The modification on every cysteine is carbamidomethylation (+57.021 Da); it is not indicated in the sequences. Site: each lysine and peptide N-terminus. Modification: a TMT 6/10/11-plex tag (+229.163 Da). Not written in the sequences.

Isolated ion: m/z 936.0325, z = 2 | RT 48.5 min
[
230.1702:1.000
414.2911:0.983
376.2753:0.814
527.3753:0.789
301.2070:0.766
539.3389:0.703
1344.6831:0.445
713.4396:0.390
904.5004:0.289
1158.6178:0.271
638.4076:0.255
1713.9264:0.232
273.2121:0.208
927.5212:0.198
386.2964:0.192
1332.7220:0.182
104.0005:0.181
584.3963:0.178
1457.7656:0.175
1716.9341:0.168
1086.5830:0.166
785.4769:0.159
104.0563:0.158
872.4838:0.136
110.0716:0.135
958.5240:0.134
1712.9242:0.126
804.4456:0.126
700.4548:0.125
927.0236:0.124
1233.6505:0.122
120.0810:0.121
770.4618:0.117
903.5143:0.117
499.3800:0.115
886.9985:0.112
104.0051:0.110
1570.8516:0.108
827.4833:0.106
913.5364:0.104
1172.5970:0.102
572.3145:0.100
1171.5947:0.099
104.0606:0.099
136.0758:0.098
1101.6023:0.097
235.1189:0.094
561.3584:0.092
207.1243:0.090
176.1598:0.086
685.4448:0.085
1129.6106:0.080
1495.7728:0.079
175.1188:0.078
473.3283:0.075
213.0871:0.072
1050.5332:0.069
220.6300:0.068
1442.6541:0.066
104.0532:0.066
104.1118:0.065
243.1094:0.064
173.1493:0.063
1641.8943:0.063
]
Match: ALIGEGGMQFVYK (99%)
Chemical formula: C81[13C]8H141N17[15N]2O22S; Theoretical neutral mass: 1870.0428 Da; Precursor error: +4.1 ppm; Matched intensity: 73%; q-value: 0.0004; Species: Oceanidesulfovibrio marinus; Precursor neutral mass: 1870.050 Da; Peptide ends: one end was not made by the enzyme; Order not fixed by the main ion series: none
Peak annotations: [(230.1702, "cleaved tag"), (414.2911, "b2+"), (376.2753, "y1+"), (527.3753, "b3+"), (301.2070, "b1+"), (539.3389, "y2+"), (1344.6831, "y10+"), (713.4396, "b5+"), (1158.6178, "y8+"), (638.4076, "y3+"), (273.2121, "a1+"), (927.5212, "prec-NH3++"), (386.2964, "a2+"), (1332.7220, "b11+"), (584.3963, "b4+"), (1457.7656, "y11+"), (1086.5830, "b9+"), (785.4769, "y4+"), (958.5240, "b8+"), (927.0236, "prec-H2O++"), (1233.6505, "b10+"), (120.0810, "imm F"), (770.4618, "b6+"), (499.3800, "a3+"), (1570.8516, "y12+"), (827.4833, "b7+"), (913.5364, "y5+"), (136.0758, "imm Y"), (1101.6023, "y7+"), (685.4448, "a5+"), (1495.7728, "b12+"), (104.0532, "imm M")]

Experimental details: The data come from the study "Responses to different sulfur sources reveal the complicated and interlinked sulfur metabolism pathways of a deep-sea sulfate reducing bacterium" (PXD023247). The sample under study is from Oceanidesulfovibrio marinus. Conditions of this sample: run type: fraction series; strain: CS1; material: cells. The proteins underwent trypsin digestion. The instrument in this experiment was Q Exactive Plus; ions were fragmented by HCD.